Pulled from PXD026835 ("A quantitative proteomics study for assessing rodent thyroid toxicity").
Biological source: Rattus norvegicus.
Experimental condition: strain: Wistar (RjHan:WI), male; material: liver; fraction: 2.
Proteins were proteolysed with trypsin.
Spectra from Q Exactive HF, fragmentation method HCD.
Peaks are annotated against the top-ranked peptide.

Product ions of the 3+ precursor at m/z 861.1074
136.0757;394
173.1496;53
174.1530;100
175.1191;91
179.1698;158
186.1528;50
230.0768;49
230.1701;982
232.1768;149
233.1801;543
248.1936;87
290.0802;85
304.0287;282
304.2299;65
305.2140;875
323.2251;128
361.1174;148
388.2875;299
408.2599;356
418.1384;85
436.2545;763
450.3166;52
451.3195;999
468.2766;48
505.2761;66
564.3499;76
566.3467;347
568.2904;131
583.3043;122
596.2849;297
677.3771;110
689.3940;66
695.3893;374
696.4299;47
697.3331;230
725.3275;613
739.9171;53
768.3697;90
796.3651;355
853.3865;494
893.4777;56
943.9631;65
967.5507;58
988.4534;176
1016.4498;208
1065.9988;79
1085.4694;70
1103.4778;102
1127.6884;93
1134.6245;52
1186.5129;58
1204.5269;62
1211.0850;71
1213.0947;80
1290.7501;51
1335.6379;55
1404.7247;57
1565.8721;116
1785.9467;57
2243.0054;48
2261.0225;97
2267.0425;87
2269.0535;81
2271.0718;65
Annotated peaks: 136.08 imm Y, 290.08 C[Carbamidomethyl]E internal, 305.21 cleaved tag, 361.12 C[Carbamidomethyl]EA internal, 408.26 a1, 418.14 C[Carbamidomethyl]EAG internal, 436.25 b1, 451.32 y1, 564.35 y4(2+), 566.35 y2, 568.29 a2, 596.28 b2, 677.38 y3-H2O, 689.39 y6(2+), 695.39 y3, 697.33 a3, 725.33 b3, 739.92 y7(2+), 768.37 a4, 796.37 b4, 853.39 b5, 893.48 y10(2+), 943.96 b11(2+), 988.45 a6, 1016.45 b6, 1066.00 b13(2+), 1085.47 b7-H2O, 1103.48 b7, 1127.69 y4, 1186.51 b8-H2O, 1204.53 b8, 1290.75 y5, 1565.87 y8, 1785.95 y10
Rank 1: [TMTpro]-MC[Carbamidomethyl]EAGYSTSYK[TMTpro]EDK[TMTpro] 99%
Mods: a TMTpro tag on the N-terminus, carbamidomethylation on C2, a TMTpro tag on K11 and a TMTpro tag on K14
Formula: C93[13C]21H180N20[15N]6O36S2
Theoretical neutral mass: 2580.3022 Da
Intensity explained: 66%
Bond coverage: 13 of 13
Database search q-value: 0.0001
From protein: Cathepsin B (Ctsb, P00787)
Stretches of unproven order: none